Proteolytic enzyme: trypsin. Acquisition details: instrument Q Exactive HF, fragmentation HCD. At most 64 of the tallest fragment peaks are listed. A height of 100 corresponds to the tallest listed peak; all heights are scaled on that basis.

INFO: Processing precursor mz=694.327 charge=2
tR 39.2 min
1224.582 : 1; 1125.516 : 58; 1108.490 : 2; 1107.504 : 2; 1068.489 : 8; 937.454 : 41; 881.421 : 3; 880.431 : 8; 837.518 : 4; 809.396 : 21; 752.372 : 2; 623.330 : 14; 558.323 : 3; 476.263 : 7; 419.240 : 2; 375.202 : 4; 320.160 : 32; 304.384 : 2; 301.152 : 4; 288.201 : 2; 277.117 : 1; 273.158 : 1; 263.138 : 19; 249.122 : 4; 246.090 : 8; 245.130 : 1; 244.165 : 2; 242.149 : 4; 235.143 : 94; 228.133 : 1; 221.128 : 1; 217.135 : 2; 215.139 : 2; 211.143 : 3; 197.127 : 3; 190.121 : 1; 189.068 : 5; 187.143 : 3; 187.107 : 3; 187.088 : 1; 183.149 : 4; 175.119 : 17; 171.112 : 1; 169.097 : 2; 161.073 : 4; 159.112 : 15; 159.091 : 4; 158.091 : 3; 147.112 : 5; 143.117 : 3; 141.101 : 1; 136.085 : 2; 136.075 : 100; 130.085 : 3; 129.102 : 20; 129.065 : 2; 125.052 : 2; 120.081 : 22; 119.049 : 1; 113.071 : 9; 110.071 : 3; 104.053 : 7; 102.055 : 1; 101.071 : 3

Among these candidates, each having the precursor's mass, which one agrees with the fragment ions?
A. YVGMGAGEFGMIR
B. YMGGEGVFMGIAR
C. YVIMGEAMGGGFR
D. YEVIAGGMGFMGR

(A)
The b and y ion matches total 14 for A, 2 for B, 4 for C and 2 for D.

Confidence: 99%
Peak identities: 136.075 (Imm-Y); 235.143 (a2); 1125.516 (y11); 937.454 (y9); 320.160 (b3); 120.081 (Imm-F); 809.396 (y7); 263.138 (b2); 175.119 (y1); 623.330 (y5); 1068.489 (y10); 880.431 (y8); 246.090 (int. GMG); 104.053 (Imm-M); 476.263 (y4); 189.068 (int. GM); 161.073 (int. GM-CO); 249.122 (int. EF-CO); 101.071 (int. GA-CO); 158.091 (y1-NH3); 288.201 (y2); 752.372 (y6); 129.065 (int. GA); 1107.504 (y11-H2O); 1108.490 (y11-NH3); 419.240 (y3); 1224.582 (y12); 102.055 (Imm-E); 245.130 (b2-H2O); 277.117 (int. EF)